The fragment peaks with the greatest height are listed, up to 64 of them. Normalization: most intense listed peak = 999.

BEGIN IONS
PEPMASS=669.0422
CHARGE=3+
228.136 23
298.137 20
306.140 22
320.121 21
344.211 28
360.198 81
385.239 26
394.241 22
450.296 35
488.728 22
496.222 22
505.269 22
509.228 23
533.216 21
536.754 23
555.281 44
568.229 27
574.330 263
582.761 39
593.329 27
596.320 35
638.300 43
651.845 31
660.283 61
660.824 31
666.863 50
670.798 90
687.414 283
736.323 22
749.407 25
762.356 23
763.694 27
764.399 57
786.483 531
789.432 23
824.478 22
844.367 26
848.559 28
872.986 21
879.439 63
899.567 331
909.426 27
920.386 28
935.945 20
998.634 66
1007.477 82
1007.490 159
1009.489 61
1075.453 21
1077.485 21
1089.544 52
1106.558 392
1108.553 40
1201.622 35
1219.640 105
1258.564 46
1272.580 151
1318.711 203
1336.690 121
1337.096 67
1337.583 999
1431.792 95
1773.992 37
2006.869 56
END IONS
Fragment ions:
| m/z | ion |
|---|---|
| 360.198 | y3 +QGR |
| 574.330 | y4 +K(+86.04) |
| 687.414 | y5 +L |
| 344.211 | y5 2+ |
| 786.483 | y6 +V |
| 899.567 | y7 +L |
| 998.634 | y8 +V |
| 764.399 | b7 |
| 879.439 | b8 +D |
| 1007.490 | b9 +Q |
| 1106.558 | b10 +V |
| 1219.640 | b11 +L |
| 1318.711 | b12 +V |
| 1431.792 | b13 +L |
| 1773.992 | b15 +K(+86.04)Q |
| 1201.622 | b11-H2O |
| 228.136 | int. VQ |
Hits:
  LHTVQNADQVLVLK(+86.04)QGR, highly likely
Modified residues: hydroxyisobutyrylation on K14 | Theoretical neutral mass: 2004.1116 Da | Mass error: -3.4 ppm | Explained intensity: 50% | Backbone bonds with an ion: 9 of 16 | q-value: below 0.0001 | Source protein: Antigen peptide transporter 2 (Tap2, P36371) | Observed mass: 2004.105 Da | Stretches of unproven order: L1-A7, G16-R17

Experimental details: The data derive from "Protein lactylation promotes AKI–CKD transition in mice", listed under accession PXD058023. Derived from Mus musculus. Sample details: material: kidney. Protein digestion was performed with trypsin. Which instrument? timsTOF Pro. Peaks come from MaxQuant's processed lists, in which most multiply charged fragments are given as 1+.